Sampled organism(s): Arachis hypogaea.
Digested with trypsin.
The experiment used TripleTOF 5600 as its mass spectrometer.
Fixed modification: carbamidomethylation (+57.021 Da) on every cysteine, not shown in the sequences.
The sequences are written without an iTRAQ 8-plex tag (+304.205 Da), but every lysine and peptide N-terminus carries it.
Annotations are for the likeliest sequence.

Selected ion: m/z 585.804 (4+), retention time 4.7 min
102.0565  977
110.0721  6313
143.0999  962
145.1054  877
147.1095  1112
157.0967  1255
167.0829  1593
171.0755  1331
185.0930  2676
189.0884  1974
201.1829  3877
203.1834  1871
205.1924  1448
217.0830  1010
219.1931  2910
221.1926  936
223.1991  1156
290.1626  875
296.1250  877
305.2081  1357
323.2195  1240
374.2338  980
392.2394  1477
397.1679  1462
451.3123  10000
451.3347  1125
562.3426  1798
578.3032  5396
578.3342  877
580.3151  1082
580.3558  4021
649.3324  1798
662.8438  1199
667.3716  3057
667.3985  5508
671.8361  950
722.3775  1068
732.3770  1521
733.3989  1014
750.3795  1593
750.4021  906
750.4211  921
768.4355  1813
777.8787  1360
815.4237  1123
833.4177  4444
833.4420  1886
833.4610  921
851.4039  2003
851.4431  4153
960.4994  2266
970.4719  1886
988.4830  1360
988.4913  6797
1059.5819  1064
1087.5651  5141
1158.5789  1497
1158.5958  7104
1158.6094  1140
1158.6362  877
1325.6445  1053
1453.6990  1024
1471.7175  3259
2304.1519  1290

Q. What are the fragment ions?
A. 110.07 is H immonium, 305.21 is intact tag, 392.24 is b_1, 451.31 is y_1, 562.34 is y_2-H2O, 578.30 is b_3, 580.36 is y_2, 649.33 is b_4, 662.84 is b_11-H2O++, 667.40 is y_3, 671.84 is b_11++, 732.38 is b_5-H2O, 750.40 is b_5, 750.42 is y_4-H2O, 768.44 is y_4, 777.88 is b_13-H2O++, 833.44 is b_6-H2O, 851.44 is b_6, 960.50 is a_7, 970.47 is b_7-H2O, 988.49 is b_7, 1087.57 is b_8, 1158.61 is b_9, 1453.70 is b_12-H2O, 1471.72 is b_12

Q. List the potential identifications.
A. SADATTHVAPSETTSEK
P(correct): 99%
Alternatives: -

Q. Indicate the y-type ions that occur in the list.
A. y1, y2, y3 and y4.

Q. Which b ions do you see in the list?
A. b1, b3, b4, b5, b6, b7, b8, b9, b11 and b12.

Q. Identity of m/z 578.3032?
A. m/z 578.3032 represents b_3, namely the first 3 residues (SAD), charge 1+.

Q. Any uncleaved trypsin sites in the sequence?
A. Missed cleavages: none.